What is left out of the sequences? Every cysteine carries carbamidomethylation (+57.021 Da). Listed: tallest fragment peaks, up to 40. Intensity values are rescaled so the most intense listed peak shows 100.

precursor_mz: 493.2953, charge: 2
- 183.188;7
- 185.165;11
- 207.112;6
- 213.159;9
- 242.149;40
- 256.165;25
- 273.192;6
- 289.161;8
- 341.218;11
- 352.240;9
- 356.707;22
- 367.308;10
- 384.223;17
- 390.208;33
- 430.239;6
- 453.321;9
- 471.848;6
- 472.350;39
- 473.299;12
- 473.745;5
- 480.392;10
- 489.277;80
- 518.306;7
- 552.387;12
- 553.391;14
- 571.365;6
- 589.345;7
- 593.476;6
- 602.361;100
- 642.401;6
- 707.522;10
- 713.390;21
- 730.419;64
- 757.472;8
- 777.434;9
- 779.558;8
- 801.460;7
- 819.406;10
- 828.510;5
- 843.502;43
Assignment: (carb)-VLQIVTNR (high)
Mods: carbamylation on the N-terminus; Elemental formula: C42H76N14O13; Calculated monoisotopic mass: 984.5716 Da; Bonds covered: 6 of 7; Source protein: AP-2 complex subunit alpha-1 (AP2A1, O95782); Precursor neutral mass: 984.576 Da
Fragment annotation:
IV-CO internal: 185.165
IV internal: 213.159
LQ internal: 242.149
b2: 256.165
y2: 289.161
QIV internal: 341.218
y6-H2O++: 356.707
b3: 384.223
y3: 390.208
y4: 489.277
y5: 602.361
y6-NH3: 713.390
y6: 730.419
y7: 843.502

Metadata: Organism(s): Homo sapiens. Recorded for this sample: strain: BT-474; material: cultured breast cancer cells; extract: full proteome, hydrophilic strong anion exchange fractionation; fraction: 1. Peptides were produced with trypsin as the protease. The method of fragmentation was HCD.